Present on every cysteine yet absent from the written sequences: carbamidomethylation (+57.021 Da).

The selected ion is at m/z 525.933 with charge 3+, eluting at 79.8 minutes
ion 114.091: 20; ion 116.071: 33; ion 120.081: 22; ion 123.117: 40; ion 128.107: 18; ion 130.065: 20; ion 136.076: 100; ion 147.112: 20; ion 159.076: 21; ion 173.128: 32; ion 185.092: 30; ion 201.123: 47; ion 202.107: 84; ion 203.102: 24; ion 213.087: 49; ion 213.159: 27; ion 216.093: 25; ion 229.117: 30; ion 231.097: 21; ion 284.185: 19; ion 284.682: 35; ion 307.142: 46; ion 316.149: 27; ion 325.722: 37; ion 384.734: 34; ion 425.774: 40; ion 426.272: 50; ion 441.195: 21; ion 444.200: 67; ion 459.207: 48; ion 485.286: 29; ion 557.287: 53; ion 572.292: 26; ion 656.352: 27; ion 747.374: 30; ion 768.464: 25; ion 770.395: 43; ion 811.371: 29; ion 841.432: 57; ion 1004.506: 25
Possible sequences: {"[+42.0106]-TSLDLYANVIHCK": "90%"}
PTMs: acetylation on the N-terminus | Calculated monoisotopic mass: 1574.7763 Da | Matched intensity: 56% | Protein's organism: Mus musculus | Measured neutral mass: 1574.777 Da
Identified fragments:
- y1, 147.112
- y2, 307.142
- y3, 444.200
- y4, 557.287
- y5, 656.352
- y6, 770.395
- y7, 841.432
- b2, 231.097
- b4, 459.207
- b5, 572.292
- b2-H2O, 213.087
- b4-H2O, 441.195
- a1, 116.071
- a2, 203.102
- SL-CO internal, 173.128
- SL internal, 201.123
- VI internal, 213.159
- LD internal, 229.117
- SLD internal, 316.149
- imm(Y), 136.076

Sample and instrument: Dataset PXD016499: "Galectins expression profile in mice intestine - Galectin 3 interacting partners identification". Sample: Mus musculus. Sample details: strain: C57BL/6; material: jejunum enterocytes. Peptides were generated by digestion with trypsin. Fragmentation was carried out by HCD.